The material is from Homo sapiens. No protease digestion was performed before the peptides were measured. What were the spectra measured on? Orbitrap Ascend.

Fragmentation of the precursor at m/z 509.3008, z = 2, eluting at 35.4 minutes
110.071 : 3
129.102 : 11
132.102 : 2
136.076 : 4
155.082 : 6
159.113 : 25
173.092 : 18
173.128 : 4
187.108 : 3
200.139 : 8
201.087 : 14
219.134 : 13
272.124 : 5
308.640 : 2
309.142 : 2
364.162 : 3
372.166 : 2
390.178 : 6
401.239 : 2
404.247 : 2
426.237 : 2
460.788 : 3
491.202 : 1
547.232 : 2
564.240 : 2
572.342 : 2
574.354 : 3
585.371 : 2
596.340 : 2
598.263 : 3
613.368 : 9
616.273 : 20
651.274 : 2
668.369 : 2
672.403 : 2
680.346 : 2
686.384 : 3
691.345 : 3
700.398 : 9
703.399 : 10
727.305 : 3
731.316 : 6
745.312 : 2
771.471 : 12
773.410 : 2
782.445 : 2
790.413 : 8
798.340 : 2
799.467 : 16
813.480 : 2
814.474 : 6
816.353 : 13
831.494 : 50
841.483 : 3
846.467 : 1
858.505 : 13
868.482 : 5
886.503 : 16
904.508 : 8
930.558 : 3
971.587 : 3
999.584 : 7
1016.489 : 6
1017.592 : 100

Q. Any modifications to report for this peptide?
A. Nope.

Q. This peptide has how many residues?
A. Length: 9 residues.

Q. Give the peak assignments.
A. y(1) +I = 132.102, y(2) +S = 219.134, y(5) +KNI = 574.354, y(6) +E = 703.399, y(7) +K = 831.494, y(8) +V = 930.558, b(2) +SV = 187.108, b(5) +KEK = 572.342, b(6) +N = 686.384, b(7) +I = 799.467, b(8) +S = 886.503, y(7)-H2O = 813.480, y(7)-NH3 = 814.474, b(4)-H2O = 426.237, b(6)-H2O = 668.369, b(7)-NH3 = 782.445, b(8)-H2O = 868.482, a(2) = 159.113, a(7) = 771.471, a(8) = 858.505, p = 1017.592

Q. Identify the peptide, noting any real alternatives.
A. SVKEKNISI
Probability: 99%
Other candidates: none
Likely interfering peptide: AEAEPEHSF (2+), giving b(2) = 201.087, b(3) = 272.124, y(3) = 390.178, y(5) = 616.273, y(6) = 745.312, y(7) = 816.353